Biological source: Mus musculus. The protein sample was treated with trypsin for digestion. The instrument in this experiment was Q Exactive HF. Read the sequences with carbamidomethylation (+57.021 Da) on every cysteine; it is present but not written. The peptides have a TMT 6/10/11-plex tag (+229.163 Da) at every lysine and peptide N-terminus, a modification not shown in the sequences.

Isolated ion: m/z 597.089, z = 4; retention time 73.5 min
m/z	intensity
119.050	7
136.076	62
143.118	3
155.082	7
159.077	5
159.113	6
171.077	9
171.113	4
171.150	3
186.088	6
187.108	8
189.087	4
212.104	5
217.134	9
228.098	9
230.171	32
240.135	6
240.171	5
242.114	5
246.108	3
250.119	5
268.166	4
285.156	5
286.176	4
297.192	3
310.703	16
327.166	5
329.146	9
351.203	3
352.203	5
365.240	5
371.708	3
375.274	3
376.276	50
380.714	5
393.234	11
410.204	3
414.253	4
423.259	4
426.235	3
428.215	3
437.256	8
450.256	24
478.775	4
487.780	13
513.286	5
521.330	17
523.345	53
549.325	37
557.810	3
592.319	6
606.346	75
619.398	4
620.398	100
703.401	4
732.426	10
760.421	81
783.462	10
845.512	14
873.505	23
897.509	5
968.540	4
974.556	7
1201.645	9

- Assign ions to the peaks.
  376.276 y1 | 523.345 y2 | 620.398 y3 | 310.703 y3++ | 783.462 y4 | 897.509 y5 | 968.540 y6 | 393.234 b1 | 450.256 b2 | 549.325 b3 | 606.346 b4 | 703.401 b5 | 760.421 b6 | 873.505 b7 | 974.556 b8 | 1201.645 b11-H2O | 365.240 a1 | 521.330 a3 | 732.426 a6 | 845.512 a7 | 143.118 internal GI-CO | 155.082 internal GP | 159.077 internal SA | 159.113 internal SV-CO | 171.077 internal TS-H2O | 171.113 internal GI | 186.088 internal AN | 187.108 internal SV | 189.087 internal TS | 212.104 internal GPG | 228.098 internal SAS-H2O | 246.108 internal SAS | 268.166 internal PGI | 285.156 internal VAN | 286.176 internal SVV | 136.076 Y immonium | 230.171 intact tag

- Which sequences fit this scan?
  YGVGPGITSASVVANYPFK
Confidence: high
Other possibilities: none in contention

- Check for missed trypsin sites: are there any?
  Missed cleavages: none.